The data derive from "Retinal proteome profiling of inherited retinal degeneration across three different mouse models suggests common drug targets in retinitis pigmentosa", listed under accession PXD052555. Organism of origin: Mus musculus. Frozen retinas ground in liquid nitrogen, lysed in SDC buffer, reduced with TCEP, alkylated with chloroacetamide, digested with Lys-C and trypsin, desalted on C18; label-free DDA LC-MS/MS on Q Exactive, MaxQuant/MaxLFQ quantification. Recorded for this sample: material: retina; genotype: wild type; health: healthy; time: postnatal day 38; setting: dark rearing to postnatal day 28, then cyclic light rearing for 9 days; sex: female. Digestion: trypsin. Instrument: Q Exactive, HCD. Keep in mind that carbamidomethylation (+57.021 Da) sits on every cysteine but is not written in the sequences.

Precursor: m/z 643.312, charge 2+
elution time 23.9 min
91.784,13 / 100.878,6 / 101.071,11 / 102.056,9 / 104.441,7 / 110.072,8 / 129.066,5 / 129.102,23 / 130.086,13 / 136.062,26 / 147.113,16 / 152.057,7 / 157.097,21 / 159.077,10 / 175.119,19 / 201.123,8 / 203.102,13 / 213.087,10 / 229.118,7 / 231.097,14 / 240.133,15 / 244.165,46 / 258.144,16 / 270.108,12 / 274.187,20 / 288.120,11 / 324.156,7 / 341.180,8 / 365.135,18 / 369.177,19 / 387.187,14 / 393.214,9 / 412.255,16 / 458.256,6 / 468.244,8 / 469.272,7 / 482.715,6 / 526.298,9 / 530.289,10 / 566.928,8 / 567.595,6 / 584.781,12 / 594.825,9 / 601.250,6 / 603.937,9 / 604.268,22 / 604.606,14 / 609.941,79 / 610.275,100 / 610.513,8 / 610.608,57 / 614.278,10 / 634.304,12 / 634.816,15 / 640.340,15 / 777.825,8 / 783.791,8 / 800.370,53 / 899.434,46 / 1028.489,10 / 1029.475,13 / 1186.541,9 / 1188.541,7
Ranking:
- VGTEVCNGGPAPK (near certain)
Mods: only the fixed ones
Chemical formula: C53H88N16O19S
Bond coverage: 11 of 12
From protein: Rod cGMP-specific 3',5'-cyclic phosphodiesterase subunit beta (Pde6b, P23440)
Measured neutral mass: 1284.609 Da
Order not fixed by the main ion series: P10-A11
Interpreted peaks: y1 +K 147.113, y2 +P 244.165, y4 +PA 412.255, y5 +G 469.272, y6 +G 526.298, y7 +N 640.340, y8 +C 800.370, y9 +V 899.434, y10 +E 1028.489, y12 +GT 1186.541, b2 +VG 157.097, b3 +T 258.144, b4 +E 387.187, y1-NH3 130.086, b3-H2O 240.133, b4-H2O 369.177, b5-H2O 468.244, a2 129.102, precursor-H2O^2+ 634.304, int. GTE-H2O 270.108, int. GTE 288.120, E immonium 102.056